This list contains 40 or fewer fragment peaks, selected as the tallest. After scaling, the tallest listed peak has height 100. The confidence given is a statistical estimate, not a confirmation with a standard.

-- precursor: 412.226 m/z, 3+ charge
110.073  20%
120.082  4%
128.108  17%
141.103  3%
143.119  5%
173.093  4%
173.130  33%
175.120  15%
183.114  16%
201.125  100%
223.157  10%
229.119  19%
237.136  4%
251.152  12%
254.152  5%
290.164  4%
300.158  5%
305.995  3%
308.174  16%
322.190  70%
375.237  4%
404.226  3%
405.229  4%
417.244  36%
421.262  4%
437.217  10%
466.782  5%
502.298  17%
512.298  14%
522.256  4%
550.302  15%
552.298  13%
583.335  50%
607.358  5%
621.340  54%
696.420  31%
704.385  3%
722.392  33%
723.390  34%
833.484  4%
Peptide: [Acetyl]-WKRTAEVFR 85%
PTMs: acetylation on the N-terminus
Elemental formula: C57H87N17O14
Calculated mass: 1233.6618 Da
Backbone bonds with an ion: 6 of 8
Observed mass: 1233.656 Da
Fragment annotation:
ion	m/z
y1	175.120
y2	322.190
y3	421.262
y4	550.302
y5	621.340
y6	722.392
internal AEV	300.158
immonium F	120.082

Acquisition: Sample source (organism): Homo sapiens. MS/MS fragmentation: HCD.